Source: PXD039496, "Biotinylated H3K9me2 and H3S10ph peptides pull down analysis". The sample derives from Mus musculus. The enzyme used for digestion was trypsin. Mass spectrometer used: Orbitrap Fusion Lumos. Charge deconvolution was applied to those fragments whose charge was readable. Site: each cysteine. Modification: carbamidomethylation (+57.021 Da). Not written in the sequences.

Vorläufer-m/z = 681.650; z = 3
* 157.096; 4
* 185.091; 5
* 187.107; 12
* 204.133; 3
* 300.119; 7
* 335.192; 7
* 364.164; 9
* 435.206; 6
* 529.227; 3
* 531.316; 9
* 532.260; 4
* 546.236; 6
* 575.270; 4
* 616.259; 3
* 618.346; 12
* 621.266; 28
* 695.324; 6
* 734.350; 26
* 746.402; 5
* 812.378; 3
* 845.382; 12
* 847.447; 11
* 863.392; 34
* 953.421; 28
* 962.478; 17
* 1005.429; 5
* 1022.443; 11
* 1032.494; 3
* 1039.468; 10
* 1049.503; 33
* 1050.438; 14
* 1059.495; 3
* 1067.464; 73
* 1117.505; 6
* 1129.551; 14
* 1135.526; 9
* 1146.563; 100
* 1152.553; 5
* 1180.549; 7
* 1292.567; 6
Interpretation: TGVHHYSGNNIELGT[Formyl]ACGK [probable, 90%]
Modifications: formylation on T15; Elemental formula: C85H131N27O30S; Calculated mass: 2041.9276 Da; Explained intensity: 52%; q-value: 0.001; Protein match: Large ribosomal subunit protein eL30 (Rpl30, P62889); Location: 69-87; Measured neutral mass: 2041.928 Da; Order not shown by the fragments: T1-H5, S7-N9, G14-T15, G18-K19
Annotation:
* 157.096; 4 (int. GV)
* 185.091; 5 (unknown)
* 187.107; 12 (y2-NH3)
* 204.133; 3 (y2)
* 300.119; 7 (unknown)
* 335.192; 7 (unknown)
* 364.164; 9 (y3)
* 435.206; 6 (y4)
* 529.227; 3 (unknown)
* 531.316; 9 (unknown)
* 532.260; 4 (b5)
* 546.236; 6 (y5-H2O)
* 575.270; 4 (unknown)
* 616.259; 3 (unknown)
* 618.346; 12 (unknown)
* 621.266; 28 (y6)
* 695.324; 6 (b6)
* 734.350; 26 (y7)
* 746.402; 5 (unknown)
* 812.378; 3 (unknown)
* 845.382; 12 (y8-H2O)
* 847.447; 11 (unknown)
* 863.392; 34 (y8)
* 953.421; 28 (b9)
* 962.478; 17 (unknown)
* 1005.429; 5 (unknown)
* 1022.443; 11 (unknown)
* 1032.494; 3 (unknown)
* 1039.468; 10 (a10)
* 1049.503; 33 (unknown)
* 1050.438; 14 (b10-NH3)
* 1059.495; 3 (unknown)
* 1067.464; 73 (b10)
* 1117.505; 6 (unknown)
* 1129.551; 14 (unknown)
* 1135.526; 9 (unknown)
* 1146.563; 100 (unknown)
* 1152.553; 5 (a11)
* 1180.549; 7 (b11)
* 1292.567; 6 (b12-NH3)